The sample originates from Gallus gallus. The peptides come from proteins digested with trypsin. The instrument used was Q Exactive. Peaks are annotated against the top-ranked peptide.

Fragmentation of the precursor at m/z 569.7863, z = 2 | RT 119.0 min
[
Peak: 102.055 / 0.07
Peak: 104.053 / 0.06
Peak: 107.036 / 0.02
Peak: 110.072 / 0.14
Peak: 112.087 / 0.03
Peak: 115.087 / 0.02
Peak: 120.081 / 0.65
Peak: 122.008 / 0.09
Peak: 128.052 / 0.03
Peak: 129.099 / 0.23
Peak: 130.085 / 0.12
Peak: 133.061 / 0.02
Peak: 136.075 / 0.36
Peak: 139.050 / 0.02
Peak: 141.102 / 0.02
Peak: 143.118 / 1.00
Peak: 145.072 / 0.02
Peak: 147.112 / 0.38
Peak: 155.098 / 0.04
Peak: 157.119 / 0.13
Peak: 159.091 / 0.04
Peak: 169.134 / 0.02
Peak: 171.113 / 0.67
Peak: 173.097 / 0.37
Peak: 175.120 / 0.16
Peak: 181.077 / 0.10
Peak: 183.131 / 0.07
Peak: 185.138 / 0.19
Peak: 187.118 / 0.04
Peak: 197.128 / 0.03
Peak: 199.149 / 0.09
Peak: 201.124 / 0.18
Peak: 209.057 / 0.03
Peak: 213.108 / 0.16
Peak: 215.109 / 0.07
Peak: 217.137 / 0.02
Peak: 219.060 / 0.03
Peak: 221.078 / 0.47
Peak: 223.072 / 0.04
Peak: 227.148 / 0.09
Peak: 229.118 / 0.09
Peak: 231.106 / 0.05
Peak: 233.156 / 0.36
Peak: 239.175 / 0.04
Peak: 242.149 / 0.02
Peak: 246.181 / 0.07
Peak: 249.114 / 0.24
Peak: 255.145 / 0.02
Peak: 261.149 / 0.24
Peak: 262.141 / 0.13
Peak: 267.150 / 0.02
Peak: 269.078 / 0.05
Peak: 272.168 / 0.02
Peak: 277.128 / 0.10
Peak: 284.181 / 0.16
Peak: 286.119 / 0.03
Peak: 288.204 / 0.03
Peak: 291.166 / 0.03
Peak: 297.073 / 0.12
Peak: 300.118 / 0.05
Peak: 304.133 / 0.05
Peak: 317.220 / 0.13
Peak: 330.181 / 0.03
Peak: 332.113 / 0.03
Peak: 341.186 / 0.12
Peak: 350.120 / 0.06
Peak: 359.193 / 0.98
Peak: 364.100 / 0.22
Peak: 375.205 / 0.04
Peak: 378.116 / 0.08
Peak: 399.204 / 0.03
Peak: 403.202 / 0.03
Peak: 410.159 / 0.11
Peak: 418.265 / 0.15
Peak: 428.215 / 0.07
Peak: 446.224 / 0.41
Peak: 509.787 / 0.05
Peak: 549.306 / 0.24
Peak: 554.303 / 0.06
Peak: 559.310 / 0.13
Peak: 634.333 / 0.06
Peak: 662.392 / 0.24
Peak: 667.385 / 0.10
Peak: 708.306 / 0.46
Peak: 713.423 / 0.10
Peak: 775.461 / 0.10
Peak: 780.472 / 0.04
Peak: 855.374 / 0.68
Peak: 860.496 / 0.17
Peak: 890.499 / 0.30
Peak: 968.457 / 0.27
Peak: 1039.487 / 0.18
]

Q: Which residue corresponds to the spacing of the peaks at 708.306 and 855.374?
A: Delta = 147.068; match: phenylalanine (F) (residue mass 147.068).

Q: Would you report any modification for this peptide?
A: Yes. The peptide carries the following: methylthio (MMTS) blocking on C5.

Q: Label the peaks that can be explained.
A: 147.112 is y1; 262.141 is y2; 359.193 is y3; 446.224 is y4; 559.310 is y5; 708.306 is y6; 855.374 is y7; 968.457 is y8; 171.113 is b2; 130.085 is y1-NH3; 341.186 is y3-H2O; 428.215 is y4-H2O; 143.118 is a2; 201.124 is internal LS; 269.078 is internal FC(mmts)-CO; 297.073 is internal FC(mmts); 300.118 is internal SPD; 332.113 is internal C(mmts)LS-H2O; 350.120 is internal C(mmts)LS; 410.159 is internal IFC(mmts); 120.081 is imm. F

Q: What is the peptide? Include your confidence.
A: AVIFC(mmts)LSPDK - almost certain

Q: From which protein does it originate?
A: Destrin (DSTN, P18359), residues 35 to 44.

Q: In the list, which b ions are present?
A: b2.